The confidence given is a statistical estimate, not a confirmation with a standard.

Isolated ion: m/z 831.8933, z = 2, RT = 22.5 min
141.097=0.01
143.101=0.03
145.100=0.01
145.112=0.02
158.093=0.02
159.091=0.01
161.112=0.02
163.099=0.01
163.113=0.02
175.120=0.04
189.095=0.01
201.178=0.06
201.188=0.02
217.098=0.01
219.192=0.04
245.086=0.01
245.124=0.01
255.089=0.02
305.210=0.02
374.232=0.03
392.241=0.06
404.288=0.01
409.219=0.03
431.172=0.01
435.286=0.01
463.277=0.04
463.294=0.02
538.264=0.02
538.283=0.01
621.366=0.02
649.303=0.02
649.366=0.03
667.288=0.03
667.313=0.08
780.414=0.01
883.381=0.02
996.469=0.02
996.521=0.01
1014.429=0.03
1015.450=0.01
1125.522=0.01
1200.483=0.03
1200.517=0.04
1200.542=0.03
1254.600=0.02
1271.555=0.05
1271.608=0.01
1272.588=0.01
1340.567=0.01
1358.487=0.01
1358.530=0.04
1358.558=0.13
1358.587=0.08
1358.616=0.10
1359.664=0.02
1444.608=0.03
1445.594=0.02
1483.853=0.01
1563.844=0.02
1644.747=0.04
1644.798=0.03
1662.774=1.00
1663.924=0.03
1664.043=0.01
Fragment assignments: {"y_1": 175.120, "y_3": 409.219, "y_4": 538.264, "y_5": 667.313, "y_7": 883.381, "y_8": 1014.429, "y_9": 1200.483, "y_10": 1271.555, "b_1": 392.241, "b_2": 463.277, "b_3": 649.366, "b_4": 780.414, "b_6": 996.469, "b_7": 1125.522, "y_1-17": 158.093, "y_2-17": 245.124, "y_5-18": 649.303, "a_2": 435.286, "a_3": 621.366, "p": 1662.774, "imm(W)": 159.091}
Peptide call: (itraq8)-SAWMTDEEFSR (99%)
Mods: an iTRAQ 8-plex tag on the N-terminus; Chemical formula: C65[13C]7H107N18[15N]O24S; Precursor error: +3.5 ppm; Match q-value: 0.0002; Measured neutral mass: 1661.772 Da

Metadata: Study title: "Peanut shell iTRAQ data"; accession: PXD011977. The specimen is from Arachis hypogaea. Experimental condition: run type: fraction series; material: shell; extract: high-pH reversed-phase peptide fraction; itraq channels: mixed treatment conditions. Digested with trypsin. MS/MS acquired on TripleTOF 5600.